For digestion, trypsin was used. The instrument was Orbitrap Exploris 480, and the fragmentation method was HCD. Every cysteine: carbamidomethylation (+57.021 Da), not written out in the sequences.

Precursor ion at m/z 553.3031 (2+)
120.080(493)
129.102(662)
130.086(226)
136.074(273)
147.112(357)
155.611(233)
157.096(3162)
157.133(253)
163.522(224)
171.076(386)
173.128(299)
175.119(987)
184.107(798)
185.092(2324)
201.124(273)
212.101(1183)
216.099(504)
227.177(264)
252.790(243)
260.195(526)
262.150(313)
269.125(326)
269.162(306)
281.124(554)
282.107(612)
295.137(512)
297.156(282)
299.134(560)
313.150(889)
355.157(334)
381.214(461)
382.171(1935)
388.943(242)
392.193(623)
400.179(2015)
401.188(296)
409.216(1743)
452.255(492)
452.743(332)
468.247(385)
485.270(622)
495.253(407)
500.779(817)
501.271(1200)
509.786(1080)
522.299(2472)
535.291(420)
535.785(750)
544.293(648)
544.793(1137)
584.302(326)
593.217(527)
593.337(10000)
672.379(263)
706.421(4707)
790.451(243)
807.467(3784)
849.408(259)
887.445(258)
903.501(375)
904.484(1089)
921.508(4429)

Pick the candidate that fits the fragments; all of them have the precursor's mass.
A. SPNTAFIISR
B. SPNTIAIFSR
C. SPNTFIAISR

Candidate B. A count of matched b and y ions gives 9 for A, 13 for B and 9 for C.

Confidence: firm
Ion assignments: y5 593.337, y6 706.421, y8 921.508, y7 807.467, a2 157.096, y4 522.299, b2 185.092, b4 400.179, b4-18 382.171, y3 409.216, y9-17^2+ 501.271, internal-PN 212.101, precursor-17^2+ 544.793, y8-17 904.484, y9^2+ 509.786, y1 175.119, internal-PNT 313.150, y9-18^2+ 500.779, internal-PN-28 184.107, precursor-18^2+ 544.293, y3-17 392.193, b3-17 282.107, b3 299.134, b3-18 281.124, internal-PNT-18 295.137, internal-NT 216.099, immonium F 120.080, y8-18^2+ 452.255, b5-18 495.253, y8-18 903.501, y8-17^2+ 452.743, b6 584.302, y2 262.150, y7-17 790.451